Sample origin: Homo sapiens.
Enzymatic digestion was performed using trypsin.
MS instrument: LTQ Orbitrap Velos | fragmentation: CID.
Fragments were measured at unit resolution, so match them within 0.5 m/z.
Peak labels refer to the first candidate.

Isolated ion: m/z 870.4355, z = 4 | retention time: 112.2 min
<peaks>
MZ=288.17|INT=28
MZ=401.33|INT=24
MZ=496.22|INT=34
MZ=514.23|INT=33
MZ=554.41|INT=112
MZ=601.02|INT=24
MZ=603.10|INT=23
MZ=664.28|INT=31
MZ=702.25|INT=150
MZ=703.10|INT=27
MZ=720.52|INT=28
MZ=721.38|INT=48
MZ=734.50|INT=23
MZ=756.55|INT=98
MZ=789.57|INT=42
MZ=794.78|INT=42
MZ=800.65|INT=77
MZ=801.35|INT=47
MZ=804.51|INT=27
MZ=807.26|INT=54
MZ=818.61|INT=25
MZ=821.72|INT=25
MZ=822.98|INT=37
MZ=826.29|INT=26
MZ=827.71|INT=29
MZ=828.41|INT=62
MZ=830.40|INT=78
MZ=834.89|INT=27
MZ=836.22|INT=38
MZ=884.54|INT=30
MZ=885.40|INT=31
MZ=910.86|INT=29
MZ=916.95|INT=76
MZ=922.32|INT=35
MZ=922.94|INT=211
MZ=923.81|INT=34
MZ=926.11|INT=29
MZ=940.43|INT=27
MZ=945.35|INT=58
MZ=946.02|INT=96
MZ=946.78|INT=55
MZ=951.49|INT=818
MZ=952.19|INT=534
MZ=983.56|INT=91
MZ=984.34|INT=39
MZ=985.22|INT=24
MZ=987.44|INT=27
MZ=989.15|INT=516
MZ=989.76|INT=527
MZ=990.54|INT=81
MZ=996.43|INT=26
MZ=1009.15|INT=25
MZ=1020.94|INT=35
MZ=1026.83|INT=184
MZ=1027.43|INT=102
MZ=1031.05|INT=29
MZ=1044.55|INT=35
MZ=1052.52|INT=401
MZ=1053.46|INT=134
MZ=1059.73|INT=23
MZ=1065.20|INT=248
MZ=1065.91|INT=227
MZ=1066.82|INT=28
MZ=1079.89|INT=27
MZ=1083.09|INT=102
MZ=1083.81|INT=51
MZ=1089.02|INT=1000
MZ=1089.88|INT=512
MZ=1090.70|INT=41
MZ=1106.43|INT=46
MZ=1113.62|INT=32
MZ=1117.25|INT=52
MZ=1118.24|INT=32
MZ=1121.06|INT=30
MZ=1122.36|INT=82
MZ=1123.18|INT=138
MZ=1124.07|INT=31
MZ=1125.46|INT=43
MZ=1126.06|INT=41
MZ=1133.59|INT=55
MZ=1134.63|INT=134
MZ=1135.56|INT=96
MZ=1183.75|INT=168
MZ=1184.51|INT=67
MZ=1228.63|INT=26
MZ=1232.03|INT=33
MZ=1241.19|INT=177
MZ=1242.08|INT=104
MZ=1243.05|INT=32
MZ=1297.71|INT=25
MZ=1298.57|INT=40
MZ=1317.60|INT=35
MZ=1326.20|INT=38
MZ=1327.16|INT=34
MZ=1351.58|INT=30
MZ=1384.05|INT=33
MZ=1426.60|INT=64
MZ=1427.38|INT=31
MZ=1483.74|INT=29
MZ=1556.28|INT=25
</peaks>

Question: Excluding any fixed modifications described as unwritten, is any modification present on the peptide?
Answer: Yes, specifically a heavy SILAC label on K16, a heavy SILAC label on R25 and a heavy SILAC label on K30.

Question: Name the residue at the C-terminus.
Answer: The residue is lysine (K).

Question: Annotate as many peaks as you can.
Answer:
m/z 554.41: y9++
m/z 1351.58: y11+ +ED
m/z 1052.52: y17++
m/z 702.25: y17+++
m/z 756.55: y18+++ +Y
m/z 1183.75: y19++ +V
m/z 1241.19: y20++ +D
m/z 1297.71: y21++ +I
m/z 1326.20: y22++ +G
m/z 951.49: y24+++ +SN
m/z 1026.83: y26+++ +LL
m/z 1089.02: y28+++ +AD
m/z 401.33: b4+
m/z 514.23: b5+ +L
m/z 828.41: b8+ +LSN
m/z 885.40: b9+ +G
m/z 1113.62: b11+ +ID
m/z 1065.91: b28+++
m/z 1083.09: y28-H2O+++
m/z 989.15: y25+++ or b26-H2O+++

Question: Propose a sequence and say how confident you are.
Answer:
1. ITADLLSNGIDVYPQK(+8)EFDEDSEDR(+10)LVNEK(+8) (99%)

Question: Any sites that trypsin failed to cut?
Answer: The peptide contains none.